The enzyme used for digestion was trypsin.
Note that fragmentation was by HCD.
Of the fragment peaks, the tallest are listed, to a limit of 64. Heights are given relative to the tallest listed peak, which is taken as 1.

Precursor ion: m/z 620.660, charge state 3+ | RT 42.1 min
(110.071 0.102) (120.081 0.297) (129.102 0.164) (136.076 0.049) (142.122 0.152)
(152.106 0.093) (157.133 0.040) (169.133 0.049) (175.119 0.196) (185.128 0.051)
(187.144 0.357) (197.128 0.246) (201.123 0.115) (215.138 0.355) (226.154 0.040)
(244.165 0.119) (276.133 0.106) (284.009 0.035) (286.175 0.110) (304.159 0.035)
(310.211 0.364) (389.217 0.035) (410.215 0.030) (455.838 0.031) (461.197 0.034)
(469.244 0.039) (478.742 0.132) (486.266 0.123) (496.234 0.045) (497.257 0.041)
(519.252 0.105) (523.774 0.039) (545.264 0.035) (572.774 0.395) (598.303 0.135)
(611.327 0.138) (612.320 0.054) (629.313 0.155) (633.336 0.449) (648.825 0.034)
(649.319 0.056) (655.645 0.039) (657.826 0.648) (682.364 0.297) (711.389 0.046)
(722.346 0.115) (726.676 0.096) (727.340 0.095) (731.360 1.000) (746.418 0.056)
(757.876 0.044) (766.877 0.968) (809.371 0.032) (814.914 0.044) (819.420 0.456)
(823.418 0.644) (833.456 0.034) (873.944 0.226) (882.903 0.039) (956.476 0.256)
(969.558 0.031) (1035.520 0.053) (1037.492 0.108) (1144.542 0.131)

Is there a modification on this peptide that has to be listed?
No, there is none to report.

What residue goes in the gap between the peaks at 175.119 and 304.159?
Subtraction gives 129.040, which matches the residue mass of glutamate (E) (129.043).

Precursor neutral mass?
Take the m/z, subtract 1.00728, multiply what remains by 3, and you get 1858.958 Da.

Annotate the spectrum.
110.071  imm(H)
120.081  imm(F)
157.133  internal-LA-28
175.119  y1
185.128  internal-LA
187.144  a2
197.128  b2-18
215.138  b2
276.133  internal-AFG
286.175  internal-TLA
304.159  y2
310.211  b3-18
389.217  internal-LAFG
410.215  y7^2
478.742  y8^2
572.774  y10^2
611.327  y5
629.313  y11^2
648.825  y12-18^2
649.319  y12-17^2
657.826  y12^2
682.364  y6
722.346  y13-18^2
731.360  y13^2
757.876  y14-18^2
766.877  y14^2
814.914  y15-17^2
819.420  y7
823.418  y15^2
873.944  y16^2
956.476  y8
1144.542  y10

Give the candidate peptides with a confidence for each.
LTLAFGIGMHHAGLHER
How sure: high, 99%

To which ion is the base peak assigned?
It is y13^2 at m/z 731.360: the last 13 residues (FGIGMHHAGLHER), charge 2+.

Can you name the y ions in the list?
y1, y2, y5, y6, y7, y8, y10, y11, y12, y13, y14, y15 and y16.

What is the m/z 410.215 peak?
Ion: y7^2. m/z: 410.215. Corresponds to the last 7 residues (HAGLHER), charge 2+.

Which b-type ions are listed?
b2.